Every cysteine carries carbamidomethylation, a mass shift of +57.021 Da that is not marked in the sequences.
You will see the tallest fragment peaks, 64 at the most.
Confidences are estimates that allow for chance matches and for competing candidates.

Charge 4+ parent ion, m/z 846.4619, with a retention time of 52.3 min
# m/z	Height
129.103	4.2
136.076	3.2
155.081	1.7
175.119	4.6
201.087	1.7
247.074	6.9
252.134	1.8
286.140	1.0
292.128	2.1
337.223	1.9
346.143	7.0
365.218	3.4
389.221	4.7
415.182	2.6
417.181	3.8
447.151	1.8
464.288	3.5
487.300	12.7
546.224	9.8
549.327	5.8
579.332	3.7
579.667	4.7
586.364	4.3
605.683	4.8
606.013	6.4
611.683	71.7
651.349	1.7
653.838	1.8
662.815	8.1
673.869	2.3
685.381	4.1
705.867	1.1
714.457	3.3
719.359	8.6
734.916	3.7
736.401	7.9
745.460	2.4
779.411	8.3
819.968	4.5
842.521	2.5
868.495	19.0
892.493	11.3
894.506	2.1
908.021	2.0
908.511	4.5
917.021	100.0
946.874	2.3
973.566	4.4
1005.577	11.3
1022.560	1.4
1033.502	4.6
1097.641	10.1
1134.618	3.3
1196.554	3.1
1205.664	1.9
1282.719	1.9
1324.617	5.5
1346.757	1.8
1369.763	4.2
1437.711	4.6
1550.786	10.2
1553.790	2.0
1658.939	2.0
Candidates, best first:
1. MDVAEPYKVYQLLPPGIVSGQPGTQKVPSKR 99%
Elemental formula: C153H248N40O44S; Calculated monoisotopic mass: 3381.8119 Da; Share of listed intensity explained: 84%; From protein: Interferon regulatory factor 9 (IRF9, Q00978); Organism: Homo sapiens; Measured neutral mass: 3381.818 Da; Residues whose order the peaks leave open: M1-D2, P6-V9, G16-I17, G20-Q21, P22-T24, P28-K30
Peak assignments:
175.119	y1
487.300	y4
586.364	y5
714.457	y6
842.521	y7
1097.641	y10
549.327	y10^2
1282.719	y12
1369.763	y13
685.381	y13^2
734.916	y14^2
819.968	y16^2
868.495	y17^2
579.332	y17^3
917.021	y18^2
611.683	y18^3
973.566	y19^2
247.074	b2
346.143	b3
417.181	b4
546.224	b5
1033.502	b9
1196.554	b10
1324.617	b11
662.815	b11^2
1437.711	b12
719.359	b12^2
1550.786	b13
908.021	y18-H2O^2
908.511	y18-NH3^2
155.081	internal PG
201.087	internal AE
252.134	internal PPG
286.140	internal DVA
292.128	internal YQ
365.218	internal LPPG
389.221	internal PYK
415.182	internal DVAE
464.288	internal PPGIV
651.349	internal PYKVY
779.411	internal PYKVYQ
136.076	Imm-Y
579.667	y17^3 iso1

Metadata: Sample species: Homo sapiens. Protein cleavage by trypsin. Fragmentation | HCD.